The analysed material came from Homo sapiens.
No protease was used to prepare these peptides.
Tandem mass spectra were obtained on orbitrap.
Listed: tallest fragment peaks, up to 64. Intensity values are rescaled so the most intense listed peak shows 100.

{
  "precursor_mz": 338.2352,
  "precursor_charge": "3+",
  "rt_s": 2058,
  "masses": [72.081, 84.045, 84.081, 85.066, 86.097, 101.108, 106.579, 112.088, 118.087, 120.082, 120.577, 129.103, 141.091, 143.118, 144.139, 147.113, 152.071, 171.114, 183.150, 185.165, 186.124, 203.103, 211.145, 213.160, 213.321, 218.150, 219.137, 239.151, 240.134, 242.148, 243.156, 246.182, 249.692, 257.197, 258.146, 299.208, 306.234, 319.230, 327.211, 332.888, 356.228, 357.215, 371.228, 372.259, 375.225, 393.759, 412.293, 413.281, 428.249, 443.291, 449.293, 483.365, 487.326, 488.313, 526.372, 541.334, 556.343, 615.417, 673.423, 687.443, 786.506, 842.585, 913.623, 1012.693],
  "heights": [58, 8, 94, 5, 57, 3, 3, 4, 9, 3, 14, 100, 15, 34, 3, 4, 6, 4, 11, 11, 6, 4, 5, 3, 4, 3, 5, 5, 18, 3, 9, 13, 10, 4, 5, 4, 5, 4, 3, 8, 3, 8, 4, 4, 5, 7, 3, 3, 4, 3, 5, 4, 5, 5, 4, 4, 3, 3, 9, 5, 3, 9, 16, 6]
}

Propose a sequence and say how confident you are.
GLKKVIQKV (confident)

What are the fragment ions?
[(118.087, "y1"), (246.182, "y2"), (487.326, "y4"), (842.585, "y7"), (319.230, "y8+++"), (171.114, "b2"), (299.208, "b3"), (526.372, "b5"), (356.228, "y3-H2O"), (357.215, "y3-NH3"), (413.281, "y7-NH3++"), (143.118, "a2"), (1012.693, "precursor"), (72.081, "imm(V)"), (84.045, "imm(Q-NH3)"), (84.081, "imm(K-NH3)"), (86.097, "imm(L/I)"), (101.108, "imm(K)")]